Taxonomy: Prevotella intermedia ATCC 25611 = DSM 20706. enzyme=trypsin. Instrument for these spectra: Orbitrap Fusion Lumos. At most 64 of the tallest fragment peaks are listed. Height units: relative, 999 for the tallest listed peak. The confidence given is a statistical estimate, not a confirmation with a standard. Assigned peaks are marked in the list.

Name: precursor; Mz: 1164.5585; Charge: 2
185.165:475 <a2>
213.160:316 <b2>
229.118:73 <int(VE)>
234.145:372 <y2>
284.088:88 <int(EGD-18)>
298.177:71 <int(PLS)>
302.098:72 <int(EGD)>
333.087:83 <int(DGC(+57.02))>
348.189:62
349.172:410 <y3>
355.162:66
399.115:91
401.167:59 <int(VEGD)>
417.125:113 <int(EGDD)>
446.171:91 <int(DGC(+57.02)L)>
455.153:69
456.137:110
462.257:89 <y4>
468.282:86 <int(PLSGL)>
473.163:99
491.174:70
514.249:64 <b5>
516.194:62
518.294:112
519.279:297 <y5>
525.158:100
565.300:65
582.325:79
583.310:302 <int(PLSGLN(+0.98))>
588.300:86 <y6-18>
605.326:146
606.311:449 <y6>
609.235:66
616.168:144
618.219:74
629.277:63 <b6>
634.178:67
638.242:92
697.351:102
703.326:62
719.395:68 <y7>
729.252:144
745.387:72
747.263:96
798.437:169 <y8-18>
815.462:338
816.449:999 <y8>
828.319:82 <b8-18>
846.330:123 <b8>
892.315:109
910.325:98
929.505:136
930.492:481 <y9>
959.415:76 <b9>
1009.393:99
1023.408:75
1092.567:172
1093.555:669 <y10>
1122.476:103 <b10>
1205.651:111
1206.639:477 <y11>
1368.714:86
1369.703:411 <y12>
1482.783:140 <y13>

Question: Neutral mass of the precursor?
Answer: It is 2327.102 Da, since (m/z − 1.00728) × 2 gives that value.

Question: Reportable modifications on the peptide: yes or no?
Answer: Yes, namely carbamidomethylation on C8 and deamidation on N19.

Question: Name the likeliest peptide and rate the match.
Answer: IVEGDDGC(+57.02)LYIYNPLSGLN(+0.98)SK
Probability: 99%

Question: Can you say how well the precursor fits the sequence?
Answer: With a calculated m/z of 1164.5568, the error comes to +1.4 ppm.